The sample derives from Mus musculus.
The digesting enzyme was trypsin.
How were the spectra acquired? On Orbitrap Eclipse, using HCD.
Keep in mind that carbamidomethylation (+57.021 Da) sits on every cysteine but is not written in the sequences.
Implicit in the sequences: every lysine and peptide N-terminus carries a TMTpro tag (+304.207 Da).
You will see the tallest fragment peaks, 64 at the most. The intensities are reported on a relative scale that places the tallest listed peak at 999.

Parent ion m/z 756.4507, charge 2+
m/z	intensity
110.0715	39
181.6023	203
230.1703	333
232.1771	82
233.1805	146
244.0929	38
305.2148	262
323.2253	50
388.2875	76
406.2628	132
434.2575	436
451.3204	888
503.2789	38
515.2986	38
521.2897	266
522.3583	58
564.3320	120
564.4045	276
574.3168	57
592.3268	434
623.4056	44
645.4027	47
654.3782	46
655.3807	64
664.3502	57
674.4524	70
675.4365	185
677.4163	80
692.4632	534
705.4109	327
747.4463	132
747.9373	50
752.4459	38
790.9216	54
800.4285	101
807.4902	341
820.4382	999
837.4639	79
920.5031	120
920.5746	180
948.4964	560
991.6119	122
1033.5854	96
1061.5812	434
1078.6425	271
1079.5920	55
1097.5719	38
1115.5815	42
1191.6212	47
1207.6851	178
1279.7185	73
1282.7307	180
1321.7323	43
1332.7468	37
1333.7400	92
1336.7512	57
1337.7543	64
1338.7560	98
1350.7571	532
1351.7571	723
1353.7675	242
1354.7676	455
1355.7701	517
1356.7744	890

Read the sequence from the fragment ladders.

Precursor at m/z 756.4507 and 2+, hence neutral mass 1510.887 Da.

With water plus a proton (19.018) as the starting point, the y ladder from the C-terminus reads:
y1 451.3204: +432.3026 = K(+304.21)
y2 564.4045: +113.0841 = L/I
y3 692.4632: +128.0587 = Q
y4 807.4902: +115.0270 = D
y5 920.5746: +113.0844 = L/I
y6 991.6119: +71.0373 = A
y7 1078.6425: +87.0306 = S
Interval from the last y ion to the full peptide (MH+): 433.25 = E with the terminal +304.21

b series, read from the N-terminus, starting from a proton (1.007):
b1 434.2575: +433.2502 = E with the terminal +304.21
b2 521.2897: +87.0322 = S
b3 592.3268: +71.0371 = A
b4 705.4109: +113.0841 = L/I
b5 820.4382: +115.0273 = D
b6 948.4964: +128.0582 = Q
b7 1061.5812: +113.0848 = L/I
MH+ - H2O - last b ion: 432.30 = K(+304.21)

Match = ESALDQLK, mass (calc.) = 1510.885 Da. The masses do not tell L from I, so that choice is not read from the ladders.

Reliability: high, 99%
Fragment annotation: {"451.3204": "y1", "564.4045": "y2", "692.4632": "y3", "807.4902": "y4", "920.5746": "y5", "991.6119": "y6", "1078.6425": "y7", "434.2575": "b1", "521.2897": "b2", "592.3268": "b3", "705.4109": "b4", "820.4382": "b5", "948.4964": "b6", "1061.5812": "b7", "674.4524": "y3-H2O", "675.4365": "y3-NH3", "503.2789": "b2-H2O", "574.3168": "b3-H2O", "406.2628": "a1", "564.3320": "a3", "677.4163": "a4", "920.5031": "a6", "1033.5854": "a7", "747.4463": "prec-H2O^2", "747.9373": "prec-NH3^2", "244.0929": "internal DQ", "305.2148": "whole tag"}